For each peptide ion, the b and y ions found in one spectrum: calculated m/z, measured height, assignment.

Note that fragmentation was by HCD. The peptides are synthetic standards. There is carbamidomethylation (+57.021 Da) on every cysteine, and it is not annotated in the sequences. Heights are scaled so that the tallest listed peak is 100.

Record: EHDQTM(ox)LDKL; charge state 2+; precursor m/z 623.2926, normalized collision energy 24
1114.483 <5>[b9] 986.388 <64>[b8] 979.477 <100>[y8]
871.361 <26>[b7] 864.450 <24>[y7] 758.277 <14>[b6]
736.391 <22>[y6] 635.343 <13>[y5] 611.242 <7>[b5]
558.771 <52>[y9++] 557.745 <36>[b9++] 510.194 <12>[b4]
493.698 <4>[b8++] 488.308 <19>[y4] 382.136 <19>[b3]
375.224 <27>[y3] 267.109 <76>[b2] 260.197 <45>[y2]
132.102 <3>[y1]

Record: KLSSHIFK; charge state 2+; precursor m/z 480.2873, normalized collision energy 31
831.472 <80>[y7] 813.462 <25>[b7] 718.388 <100>[y6]
666.393 <25>[b6] 631.356 <11>[y5] 553.309 <25>[b5]
544.324 <7>[y4] 416.250 <5>[b4] 407.265 <11>[y3]
333.700 <7>[b6++] 294.181 <49>[y2] 277.158 <7>[b5++]
242.186 <20>[b2] 147.113 <60>[y1]

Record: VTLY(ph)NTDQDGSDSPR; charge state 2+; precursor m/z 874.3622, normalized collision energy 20
1547.601 <6>[y13] 1476.553 <17>[b13] 1434.517 <21>[y12]
1389.521 <20>[b12] 1191.487 <52>[y11] 1130.440 <13>[b9]
1077.444 <40>[y10] 1015.413 <10>[b8] 976.397 <35>[y9]
887.355 <19>[b7] 861.370 <28>[y8] 824.828 <35>[y14++]
774.304 <100>[y13++] 772.328 <15>[b6] 733.311 <27>[y7]
717.762 <8>[y12++] 671.280 <18>[b5] 618.284 <28>[y6]
557.237 <42>[b4] 474.231 <5>[y4] 359.204 <36>[y3]
272.172 <24>[y2]

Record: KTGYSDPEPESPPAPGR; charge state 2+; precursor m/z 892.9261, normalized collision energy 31
1656.750 <4>[y16] 1555.702 <4>[y15] 1456.659 <5>[b14]
1335.618 <9>[y13] 1248.585 <8>[y12] 1191.516 <7>[b11]
1133.559 <100>[y11] 1104.484 <4>[b10] 1036.506 <3>[y10]
907.463 <40>[y9] 878.389 <16>[b8] 828.879 <3>[y16++]
681.368 <14>[y7] 652.294 <73>[b6] 594.336 <29>[y6]
567.283 <2>[y11++] 537.267 <5>[b5] 497.283 <4>[y5]
450.235 <7>[b4] 329.193 <16>[y3] 230.150 <3>[b2]
175.119 <2>[y1]

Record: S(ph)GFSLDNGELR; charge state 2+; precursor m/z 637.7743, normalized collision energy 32
1107.543 <1>[y10] 1050.521 <1>[y9] 903.453 <100>[y8]
816.421 <27>[y7] 703.337 <44>[y6] 588.310 <27>[y5]
474.267 <7>[y4] 459.128 <2>[b4] 417.246 <2>[y3]
372.096 <17>[b3] 288.203 <12>[y2] 225.027 <2>[b2]
175.119 <7>[y1]

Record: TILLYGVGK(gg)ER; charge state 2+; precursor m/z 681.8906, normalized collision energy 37
1148.642 <34>[y9] 1035.558 <42>[y8] 922.474 <100>[y7]
759.411 <86>[y6] 702.389 <14>[y5] 603.321 <35>[y4]
546.299 <4>[y3] 461.741 <3>[y7++] 441.307 <4>[b4]
328.223 <43>[b3] 304.162 <4>[y2] 215.139 <94>[b2]
175.119 <14>[y1]

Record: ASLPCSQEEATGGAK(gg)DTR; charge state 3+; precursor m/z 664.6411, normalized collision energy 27
1463.672 <1>[y13] 1248.582 <1>[y11] 1119.539 <3>[y10]
990.496 <5>[y9] 919.459 <9>[y8] 917.423 <4>[y16++]
860.881 <100>[y15++] 818.411 <14>[y7] 812.355 <6>[y14++]
761.390 <5>[y6] 732.340 <4>[y13++] 704.369 <2>[y5]
688.824 <1>[y12++] 633.331 <4>[y4] 495.752 <2>[y9++]
460.233 <4>[y8++] 409.709 <5>[y7++] 391.194 <2>[y3]
381.199 <3>[y6++] 352.688 <2>[y5++] 276.167 <11>[y2]
272.160 <1>[b3] 175.119 <1>[y1] 159.076 <3>[b2]

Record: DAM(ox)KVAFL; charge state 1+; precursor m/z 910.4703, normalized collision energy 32
795.443 <2>[y7] 779.376 <26>[b7] 724.406 <4>[y6]
632.307 <64>[b6] 577.371 <18>[y5] 561.270 <100>[b5]
462.202 <45>[b4] 334.107 <67>[b3] 279.170 <4>[y2]
187.071 <11>[b2]

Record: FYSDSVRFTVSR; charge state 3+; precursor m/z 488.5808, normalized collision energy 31
658.833 <39>[y11++] 609.336 <2>[y5] 577.302 <100>[y10++]
533.786 <6>[y9++] 476.272 <21>[y8++] 462.267 <1>[y4]
311.139 <3>[b2] 175.119 <4>[y1]

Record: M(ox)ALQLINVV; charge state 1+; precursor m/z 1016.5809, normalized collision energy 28
899.502 <59>[b8] 800.433 <23>[b7] 686.391 <47>[b6]
573.307 <100>[b5] 460.222 <50>[b4] 332.164 <34>[b3]
219.080 <22>[b2]

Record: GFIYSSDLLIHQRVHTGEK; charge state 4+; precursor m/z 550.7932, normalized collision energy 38
1317.739 <11>[y11] 1204.655 <30>[y10] 1091.570 <52>[y9]
954.512 <30>[y8] 941.992 <24>[y16++] 860.460 <100>[y15++]
826.453 <26>[y7] 816.944 <81>[y14++] 773.428 <41>[y13++]
715.915 <57>[y12++] 670.352 <9>[y6] 659.373 <62>[y11++]
602.831 <73>[y10++] 571.283 <29>[y5] 546.289 <77>[y9++]
477.759 <14>[y8++] 434.225 <62>[y4] 333.177 <23>[y3]
318.181 <24>[b3] 276.155 <6>[y2] 205.097 <66>[b2]
147.113 <44>[y1]

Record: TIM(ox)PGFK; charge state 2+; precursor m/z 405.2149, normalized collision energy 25
708.375 <8>[y6] 595.291 <100>[y5] 448.255 <52>[y4]
362.174 <6>[b3] 354.691 <10>[y6++] 351.203 <9>[y3]
298.149 <4>[y5++] 294.181 <4>[y2] 215.139 <29>[b2]
147.113 <4>[y1]

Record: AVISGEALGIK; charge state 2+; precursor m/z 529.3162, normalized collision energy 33
887.520 <57>[y9] 774.436 <100>[y8] 741.414 <2>[b8]
687.404 <34>[y7] 630.382 <3>[y6] 628.330 <8>[b7]
501.340 <10>[y5] 444.263 <2>[y9++] 430.302 <8>[y4]
371.229 <2>[b4] 317.218 <15>[y3] 284.197 <5>[b3]
260.197 <2>[y2] 171.113 <36>[b2] 147.113 <4>[y1]

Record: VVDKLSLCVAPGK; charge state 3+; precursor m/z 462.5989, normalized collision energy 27
944.523 <16>[y9] 915.497 <5>[b8] 831.439 <22>[y8]
755.466 <4>[b7] 744.407 <6>[y7] 643.860 <49>[y12++]
642.382 <8>[b6] 631.323 <22>[y6] 594.326 <85>[y11++]
555.350 <2>[b5] 536.813 <20>[y10++] 471.293 <21>[y5]
458.252 <3>[b8++] 372.707 <2>[y7++] 372.224 <41>[y4]
316.165 <9>[y6++] 314.171 <1>[b3] 301.187 <100>[y3]
236.150 <1>[y5++] 204.134 <10>[y2] 199.144 <30>[b2]
186.616 <1>[y4++] 147.113 <6>[y1]